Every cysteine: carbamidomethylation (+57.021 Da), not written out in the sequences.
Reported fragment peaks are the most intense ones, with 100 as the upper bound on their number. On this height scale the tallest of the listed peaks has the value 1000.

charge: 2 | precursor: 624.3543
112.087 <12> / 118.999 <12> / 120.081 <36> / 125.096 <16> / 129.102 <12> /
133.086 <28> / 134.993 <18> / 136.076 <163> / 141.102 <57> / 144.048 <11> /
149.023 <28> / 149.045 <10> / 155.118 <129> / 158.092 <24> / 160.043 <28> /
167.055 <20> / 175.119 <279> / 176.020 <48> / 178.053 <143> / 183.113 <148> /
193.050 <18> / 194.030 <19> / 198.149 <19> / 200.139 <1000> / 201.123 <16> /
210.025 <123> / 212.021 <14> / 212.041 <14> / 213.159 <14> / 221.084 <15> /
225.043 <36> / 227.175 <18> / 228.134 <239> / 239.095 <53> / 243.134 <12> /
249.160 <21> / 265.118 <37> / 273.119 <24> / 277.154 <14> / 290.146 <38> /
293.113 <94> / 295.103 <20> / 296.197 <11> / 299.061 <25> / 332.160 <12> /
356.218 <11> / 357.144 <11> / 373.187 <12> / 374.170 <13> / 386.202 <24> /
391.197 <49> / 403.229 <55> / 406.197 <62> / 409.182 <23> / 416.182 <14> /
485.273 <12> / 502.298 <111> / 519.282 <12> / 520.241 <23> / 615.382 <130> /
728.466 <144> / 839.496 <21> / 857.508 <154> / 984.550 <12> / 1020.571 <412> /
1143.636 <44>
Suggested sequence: NIYELLVLDR
Assignment confidence: 99%
Close rivals: none found
Elemental formula: C57H94N14O17 | Calculated mass: 1246.6921 Da | Bond coverage: 8 of 9 | Precursor neutral mass: 1246.694 Da | Stretches of unproven order: N1-I2
Assignments: a(2) (200.139); y(8) (1020.571); y(1) (175.119); b(2) (228.134); imm(Y) (136.076); y(7) (857.508); y(6) (728.466); y(5) (615.382); y(4) (502.298); YE internal (293.113); IYE internal (406.197); y(3) (403.229); b(3) (391.197); y(2) (290.146); YE-28 internal (265.118); y(2)-17 (273.119); y(1)-17 (158.092); y(3)-17 (386.202); b(4) (520.241); y(7)-18 (839.496); IY-28 internal (249.160); LL internal (227.175); LV internal (213.159); IY internal (277.154); b(3)-17 (374.170); b(3)-18 (373.187); y(4)-17 (485.273); IYEL internal (519.282); EL internal (243.134); imm(R-17) (112.087); ELL internal (356.218)

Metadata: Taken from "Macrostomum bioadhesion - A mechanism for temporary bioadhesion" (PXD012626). The sample under study is from Macrostomum lignano. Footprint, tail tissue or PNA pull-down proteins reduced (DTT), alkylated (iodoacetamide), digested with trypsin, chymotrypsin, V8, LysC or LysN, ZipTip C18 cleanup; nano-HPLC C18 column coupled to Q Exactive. Sample details: strain: DV1; material: adhesive footprints. Enzyme: trypsin. Instrument: Q Exactive, HCD.